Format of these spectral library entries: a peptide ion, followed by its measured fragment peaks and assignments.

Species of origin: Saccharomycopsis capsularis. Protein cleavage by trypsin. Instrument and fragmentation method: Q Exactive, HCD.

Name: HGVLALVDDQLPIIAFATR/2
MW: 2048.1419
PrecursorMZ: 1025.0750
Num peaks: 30
110.07 37 imm H
115.85 8
120.08 25 imm F
129.10 11
136.08 17
157.13 9
175.12 24 y1
195.09 38 b2
211.70 7
219.11 12 AF internal
235.11 14
272.17 100
276.14 23 b3-18
281.00 8
294.15 32 b3
311.17 11
340.16 9
357.17 8 DQL internal
391.16 11
407.24 16 b4
468.21 9
478.28 27 b5
494.27 11 y4
591.35 10 b6
888.51 17 y8
951.84 9
1116.61 9
1343.67 18
1359.72 14 y12
1566.91 9
Estimated probability: 99%

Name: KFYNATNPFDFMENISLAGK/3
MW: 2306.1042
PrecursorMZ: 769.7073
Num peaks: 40
104.05 12 imm M
120.08 100 imm F
129.10 45 y1-18
130.09 9 y1-17
136.08 32 imm Y
147.11 17 y1
173.13 7 IS-28 internal
186.12 9 y2-18
199.18 10
200.14 8
201.12 12 IS internal
203.12 10
204.13 35 y2
216.10 9 TN internal
217.13 27 PF-28 internal
226.08 25 EN-18 internal
235.11 8
244.09 50 EN internal
245.13 11 PF internal
275.17 31 y3
283.14 14 FY-28 internal
311.14 9 FY internal
311.17 15
339.17 13 ENI-18 internal
354.18 8 b6-18(2+)
357.17 13 ENI internal
360.15 48 PFD internal
388.25 14 y4
475.29 27 y5
588.37 10 y6
702.41 15 y7
707.35 9 b6-18
725.36 10 b6
822.38 16 b7-17
831.45 27 y8
839.40 39 b7
920.41 9
921.42 10
962.49 13 y9
1198.57 11
Estimated probability: 99%